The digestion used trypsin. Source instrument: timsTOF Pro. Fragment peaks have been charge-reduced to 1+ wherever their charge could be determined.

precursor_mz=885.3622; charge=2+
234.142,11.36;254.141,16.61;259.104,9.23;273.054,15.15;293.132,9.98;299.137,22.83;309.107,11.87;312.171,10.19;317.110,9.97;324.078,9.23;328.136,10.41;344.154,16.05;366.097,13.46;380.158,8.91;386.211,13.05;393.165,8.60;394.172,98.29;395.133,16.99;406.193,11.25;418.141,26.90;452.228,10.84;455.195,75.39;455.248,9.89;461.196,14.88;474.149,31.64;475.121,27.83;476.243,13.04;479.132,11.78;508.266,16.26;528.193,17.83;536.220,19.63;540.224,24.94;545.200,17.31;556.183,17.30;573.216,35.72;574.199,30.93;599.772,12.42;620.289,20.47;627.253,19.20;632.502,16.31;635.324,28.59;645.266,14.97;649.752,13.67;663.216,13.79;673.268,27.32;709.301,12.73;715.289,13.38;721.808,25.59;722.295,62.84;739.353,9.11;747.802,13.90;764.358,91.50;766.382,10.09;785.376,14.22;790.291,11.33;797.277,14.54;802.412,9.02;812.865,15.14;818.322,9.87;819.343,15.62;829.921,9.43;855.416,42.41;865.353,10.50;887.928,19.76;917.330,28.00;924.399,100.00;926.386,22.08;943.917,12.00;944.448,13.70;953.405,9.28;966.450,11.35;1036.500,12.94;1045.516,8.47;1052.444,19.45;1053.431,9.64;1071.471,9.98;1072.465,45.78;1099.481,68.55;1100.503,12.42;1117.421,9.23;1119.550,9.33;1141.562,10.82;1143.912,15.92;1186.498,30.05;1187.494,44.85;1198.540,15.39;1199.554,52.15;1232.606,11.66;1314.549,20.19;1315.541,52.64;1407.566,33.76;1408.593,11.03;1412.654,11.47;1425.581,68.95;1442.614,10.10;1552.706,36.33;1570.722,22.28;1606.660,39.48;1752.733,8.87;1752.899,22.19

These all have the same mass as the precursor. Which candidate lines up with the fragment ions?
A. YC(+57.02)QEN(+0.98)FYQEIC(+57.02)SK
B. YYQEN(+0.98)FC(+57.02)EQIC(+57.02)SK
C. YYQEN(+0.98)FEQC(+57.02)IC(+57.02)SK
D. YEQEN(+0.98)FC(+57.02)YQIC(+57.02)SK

Answer: B

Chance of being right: 95%
Fragment annotation:
| m/z | ion |
|---|---|
| 924.40 | y7 |
| 394.17 | y3 |
| 764.36 | y6 |
| 455.20 | b3 |
| 1425.58 | y11-H2O |
| 722.30 | y11²⁺ |
| 1315.54 | y10 |
| 1606.66 | y12 |
| 1186.50 | y9 |
| 635.32 | y5 |
| 418.14 | int(C(+57.02)EQ) |
| 299.14 | a2 |
| 649.75 | y10-NH3²⁺ |
| 234.14 | y2 |
| 1071.47 | y8 |
| 1053.43 | y8-H2O |
| 1117.42 | b8-H2O |